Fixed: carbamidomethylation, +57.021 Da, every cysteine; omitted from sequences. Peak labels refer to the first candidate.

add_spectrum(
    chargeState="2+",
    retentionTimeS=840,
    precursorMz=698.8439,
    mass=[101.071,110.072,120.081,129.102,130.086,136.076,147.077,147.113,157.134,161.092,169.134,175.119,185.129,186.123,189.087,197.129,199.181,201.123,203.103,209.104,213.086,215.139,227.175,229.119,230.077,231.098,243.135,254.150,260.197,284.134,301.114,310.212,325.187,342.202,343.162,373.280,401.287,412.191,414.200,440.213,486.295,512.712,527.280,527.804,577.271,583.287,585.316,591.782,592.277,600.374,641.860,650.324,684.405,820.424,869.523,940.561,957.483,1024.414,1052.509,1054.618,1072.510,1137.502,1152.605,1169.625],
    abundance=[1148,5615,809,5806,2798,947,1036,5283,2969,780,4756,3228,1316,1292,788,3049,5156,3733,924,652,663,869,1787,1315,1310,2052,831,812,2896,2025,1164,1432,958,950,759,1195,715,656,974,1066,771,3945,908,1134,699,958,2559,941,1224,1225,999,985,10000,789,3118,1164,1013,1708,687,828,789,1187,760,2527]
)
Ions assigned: y(1) at 147.113 | y(2) at 260.197 | y(3) at 373.280 | y(7) at 820.424 | y(8) at 957.483 | y(9) at 1072.510 | y(11)²⁺ at 650.324 | b(2) at 197.129 | b(3) at 325.187 | b(4) at 440.213 | b(5) at 577.271 | b(9) at 1024.414 | b(9)²⁺ at 512.712 | b(10) at 1137.502 | y(1)-H2O at 129.102 | y(1)-NH3 at 130.086 | y(10)-H2O²⁺ at 591.782 | y(10)-NH3²⁺ at 592.277 | a(2) at 169.134 | internal DLL at 342.202 | internal VQD at 343.162 | immonium Q at 101.071 | immonium H at 110.072
Potential peptides:
1. PVQDHNSMDLLK [probable]
Error: -6.0 ppm
Protein: Actin-related protein 2/3 complex subunit 3 (ARC18, Q05933)
Location: 122-133
Protein's organism: Saccharomyces cerevisiae
Neutral mass: 1395.673 Da
Specificity: one end was not made by the enzyme
Order not fixed by the main ion series: N6-D9

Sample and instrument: Organism of origin: Saccharomyces cerevisiae. Sample conditions: material: affinity-purified protein complexes from cell lysate; medium: YPD rich medium; time: grown to OD600 1.0; extract: anti-FLAG or IgG bead affinity purification, on-bead trypsin digest. Peptides were generated by digestion with trypsin. Acquisition details: instrument Q Exactive HF, fragmentation HCD.